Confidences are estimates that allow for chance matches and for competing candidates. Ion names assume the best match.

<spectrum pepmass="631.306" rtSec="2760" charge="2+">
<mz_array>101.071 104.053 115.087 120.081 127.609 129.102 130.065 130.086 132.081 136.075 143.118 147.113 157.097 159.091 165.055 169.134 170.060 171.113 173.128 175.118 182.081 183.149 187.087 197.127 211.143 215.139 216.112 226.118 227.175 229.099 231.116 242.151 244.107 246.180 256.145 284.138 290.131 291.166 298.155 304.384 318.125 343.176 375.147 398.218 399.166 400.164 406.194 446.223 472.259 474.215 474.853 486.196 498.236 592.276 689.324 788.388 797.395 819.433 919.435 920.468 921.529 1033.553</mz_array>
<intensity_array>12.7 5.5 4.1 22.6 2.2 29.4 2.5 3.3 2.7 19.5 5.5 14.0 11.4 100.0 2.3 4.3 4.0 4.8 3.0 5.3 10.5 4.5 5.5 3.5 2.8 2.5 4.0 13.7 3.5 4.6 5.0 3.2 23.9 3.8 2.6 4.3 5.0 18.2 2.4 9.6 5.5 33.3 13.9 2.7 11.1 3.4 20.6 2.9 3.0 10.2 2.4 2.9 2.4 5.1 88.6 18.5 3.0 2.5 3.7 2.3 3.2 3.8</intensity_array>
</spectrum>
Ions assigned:
- Imm-M, 104.053
- a2, 129.102
- y1-NH3, 130.086
- y1, 147.113
- b2, 157.097
- Imm-W, 159.091
- int VP-CO, 169.134
- int VP, 197.127
- int GW-CO, 216.112
- int MV, 231.116
- int GW, 244.107
- int PW-CO, 256.145
- int PW, 284.138
- int WM-CO, 290.131
- y3, 291.166
- int WM, 318.125
- b3, 343.176
- int GWM, 375.147
- int PWD, 399.166
- y4, 406.194
- a4, 446.223
- b4, 474.215
- int PWDS, 486.196
- int VPWD, 498.236
- y5, 592.276
- y6, 689.324
- y7, 788.388
- y8, 919.435
Possible sequences: {"VGWMVPWDSGK": "99%"}
Share of listed intensity explained: 71%; Bond coverage: 8 of 10; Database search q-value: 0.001; Protein: EF-hand domain-containing protein (PCOR1329_LOCUS23331, A0ABN9RT16); Position in protein: 98-108; Order taken from the database: V1-G2, S9-G10

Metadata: Source species: Prorocentrum donghaiense. Sample details: material: cells (field phytoplankton); setting: coastal sea, dinoflagellate bloom area; extract: tryptic peptides, high-pH reversed-phase fraction. Cleavage enzyme: trypsin. Which instrument and fragmentation? Q Exactive HF and HCD.